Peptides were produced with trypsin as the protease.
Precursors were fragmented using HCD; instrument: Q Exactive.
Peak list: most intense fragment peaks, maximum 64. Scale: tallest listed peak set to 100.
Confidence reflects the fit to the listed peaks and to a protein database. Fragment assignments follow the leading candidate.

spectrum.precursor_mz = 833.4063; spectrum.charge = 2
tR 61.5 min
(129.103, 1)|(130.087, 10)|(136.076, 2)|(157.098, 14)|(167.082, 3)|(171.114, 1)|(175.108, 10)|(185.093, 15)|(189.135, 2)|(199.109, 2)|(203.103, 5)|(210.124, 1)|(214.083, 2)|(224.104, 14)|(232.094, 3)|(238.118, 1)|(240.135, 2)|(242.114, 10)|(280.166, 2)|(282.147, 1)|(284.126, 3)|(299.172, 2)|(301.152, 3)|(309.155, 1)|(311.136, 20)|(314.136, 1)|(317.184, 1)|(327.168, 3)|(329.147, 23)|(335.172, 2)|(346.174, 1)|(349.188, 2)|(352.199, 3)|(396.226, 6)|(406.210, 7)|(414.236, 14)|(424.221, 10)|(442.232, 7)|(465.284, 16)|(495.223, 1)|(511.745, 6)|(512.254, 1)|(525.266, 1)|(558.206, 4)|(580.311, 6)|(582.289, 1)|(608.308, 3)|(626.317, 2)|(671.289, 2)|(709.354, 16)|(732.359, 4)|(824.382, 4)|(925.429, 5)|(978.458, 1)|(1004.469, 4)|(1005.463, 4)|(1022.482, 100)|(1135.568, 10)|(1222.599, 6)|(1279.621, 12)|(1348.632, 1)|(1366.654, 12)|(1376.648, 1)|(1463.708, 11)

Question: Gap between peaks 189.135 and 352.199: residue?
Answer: The separation is 163.064, consistent with tyrosine (Y) at residue mass 163.063.

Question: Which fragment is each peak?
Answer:
Imm-Y: 136.076
internal TP-CO: 171.114
a2: 175.108
b2-H2O: 185.093
y1: 189.135
internal TP: 199.109
b2: 203.103
internal SGS-H2O: 214.083
internal PSG-H2O: 224.104
internal SGS: 232.094
internal PSG: 242.114
b3-H2O: 282.147
internal PTD: 314.136
internal PSGS: 329.147
y2-NH3: 335.172
y2: 352.199
internal PSGSL: 442.232
y3: 465.284
y8(2+): 511.745
internal PTDED: 558.206
y4: 580.311
b7-H2O: 626.317
internal PTDEDI: 671.289
y5: 709.354
y13(2+): 732.359
y6: 824.382
y7: 925.429
y8-H2O: 1004.469
y8-NH3: 1005.463
y8: 1022.482
y9: 1135.568
y10: 1222.599
y11: 1279.621
y12-H2O: 1348.632
y12: 1366.654
y13: 1463.708

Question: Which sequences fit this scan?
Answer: TTPSGSLPTDEDIYR(me)
How sure: 90%
Next best: none found

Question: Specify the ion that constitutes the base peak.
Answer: The peak at m/z 1022.482 is the ion y8, which here means the last 8 residues (PTDEDIYR), charge 1+.

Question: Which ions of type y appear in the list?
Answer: y1, y2, y3, y4, y5, y6, y7, y8, y9, y10, y11, y12 and y13.